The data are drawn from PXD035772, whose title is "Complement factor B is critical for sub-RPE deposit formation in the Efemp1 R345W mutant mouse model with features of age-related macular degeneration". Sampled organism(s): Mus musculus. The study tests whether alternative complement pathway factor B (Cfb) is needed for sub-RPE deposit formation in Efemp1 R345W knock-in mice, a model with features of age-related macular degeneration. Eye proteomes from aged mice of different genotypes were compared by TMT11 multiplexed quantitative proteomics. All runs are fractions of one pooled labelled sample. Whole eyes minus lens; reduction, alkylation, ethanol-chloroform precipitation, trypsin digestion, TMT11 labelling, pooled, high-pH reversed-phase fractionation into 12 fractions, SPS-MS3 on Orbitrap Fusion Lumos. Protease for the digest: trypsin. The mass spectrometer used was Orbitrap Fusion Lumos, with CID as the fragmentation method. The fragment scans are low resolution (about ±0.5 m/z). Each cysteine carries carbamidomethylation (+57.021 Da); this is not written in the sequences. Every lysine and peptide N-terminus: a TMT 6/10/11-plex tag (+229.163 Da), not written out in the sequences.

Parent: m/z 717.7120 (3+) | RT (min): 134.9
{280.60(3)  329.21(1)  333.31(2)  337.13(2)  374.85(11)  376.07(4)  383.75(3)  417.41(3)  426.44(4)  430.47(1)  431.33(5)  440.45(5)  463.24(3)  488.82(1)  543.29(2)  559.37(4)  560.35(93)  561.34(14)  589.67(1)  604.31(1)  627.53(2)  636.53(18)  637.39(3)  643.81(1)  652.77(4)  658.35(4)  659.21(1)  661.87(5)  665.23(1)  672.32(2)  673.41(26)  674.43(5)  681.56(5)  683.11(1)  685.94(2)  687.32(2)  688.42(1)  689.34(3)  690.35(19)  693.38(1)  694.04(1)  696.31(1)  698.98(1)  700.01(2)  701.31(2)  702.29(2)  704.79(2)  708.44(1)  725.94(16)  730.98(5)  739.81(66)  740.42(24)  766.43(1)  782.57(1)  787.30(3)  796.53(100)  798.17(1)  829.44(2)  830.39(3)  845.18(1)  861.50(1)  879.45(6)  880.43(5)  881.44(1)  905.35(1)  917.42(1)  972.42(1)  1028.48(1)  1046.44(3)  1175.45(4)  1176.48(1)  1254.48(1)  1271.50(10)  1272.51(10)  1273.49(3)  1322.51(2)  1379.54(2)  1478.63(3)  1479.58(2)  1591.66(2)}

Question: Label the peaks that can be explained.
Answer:
m/z 280.60: y3++
m/z 337.13: y4++
m/z 463.24: y2+
m/z 560.35: y3+
m/z 561.34: y3+ isotope
m/z 658.35: b4+
m/z 659.21: b4+ isotope
m/z 673.41: y4+
m/z 674.43: y4+ isotope
m/z 690.35: b11++
m/z 730.98: b12-H2O++
m/z 739.81: b12++
m/z 787.30: b13-H2O++
m/z 796.53: b13++
m/z 830.39: b6+
m/z 879.45: b15-H2O++
m/z 1046.44: b8+
m/z 1175.45: b9+
m/z 1176.48: b9+ isotope
m/z 1322.51: b10+
m/z 1379.54: b11+
m/z 1478.63: b12+
m/z 1479.58: b12+ isotope

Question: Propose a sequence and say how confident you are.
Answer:
- VTLDGDSEEM(+15.99)GVIPSK 0.99

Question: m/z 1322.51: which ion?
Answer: m/z 1322.51 is b10+: the first 10 residues (VTLDGDSEEM), charge 1+.

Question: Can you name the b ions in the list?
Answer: b4, b6, b8, b9, b10, b11, b12 and b13.

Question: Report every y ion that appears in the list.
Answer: y2, y3 and y4.